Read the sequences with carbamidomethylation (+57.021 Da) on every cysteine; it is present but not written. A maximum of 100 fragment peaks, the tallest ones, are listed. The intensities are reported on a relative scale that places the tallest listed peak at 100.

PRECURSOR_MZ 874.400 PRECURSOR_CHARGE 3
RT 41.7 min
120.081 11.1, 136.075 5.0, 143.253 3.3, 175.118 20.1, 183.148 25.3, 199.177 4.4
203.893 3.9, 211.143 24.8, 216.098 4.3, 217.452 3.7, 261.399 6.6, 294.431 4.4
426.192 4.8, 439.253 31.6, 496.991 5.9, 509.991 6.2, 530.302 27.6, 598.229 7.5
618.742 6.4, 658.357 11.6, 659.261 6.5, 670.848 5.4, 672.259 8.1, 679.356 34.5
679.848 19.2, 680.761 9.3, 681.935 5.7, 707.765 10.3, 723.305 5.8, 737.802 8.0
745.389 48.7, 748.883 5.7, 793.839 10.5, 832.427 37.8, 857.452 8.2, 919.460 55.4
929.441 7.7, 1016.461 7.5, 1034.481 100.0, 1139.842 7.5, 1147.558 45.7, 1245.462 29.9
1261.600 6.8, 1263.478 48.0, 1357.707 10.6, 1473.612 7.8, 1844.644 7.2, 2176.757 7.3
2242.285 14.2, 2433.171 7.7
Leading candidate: SQDSEEHDSTFPLIDSSSQNQIR isolated at M+1
P(correct): 90%
Modified residues: none
Elemental formula: C107H166N32O45
Monoisotopic mass: 2619.1685 Da
Bond coverage: 11 of 22
From protein: Putative RNA polymerase II subunit B1 CTD phosphatase RPAP2 (RPAP2, Q8IXW5)
Neutral mass: 2620.178 Da (M+1 peak)
Order not fixed by the main ion series: S1-Q2, D3-F11, N20-I22
Peaks accounted for: y1 = 175.118 | y4 = 530.302 | y5 = 658.357 | y6 = 745.389 | y7 = 832.427 | y8 = 919.460 | y9 = 1034.481 | y10 = 1147.558 | y12 = 1357.707 | y12++ = 679.356 | b2 = 216.098 | b11 = 1263.478 | b12++ = 680.761 | b13 = 1473.612 | b14++ = 793.839 | y9-H2O = 1016.461 | y12-NH3++ = 670.848 | b11-H2O = 1245.462 | b12-NH3++ = 672.259 | int(PL-CO) = 183.148 | int(PL) = 211.143 | int(PLID) = 439.253 | Imm-F = 120.081

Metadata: Sample organism: Homo sapiens. Digestion of the proteins employed trypsin. The experiment used HCD for fragmentation.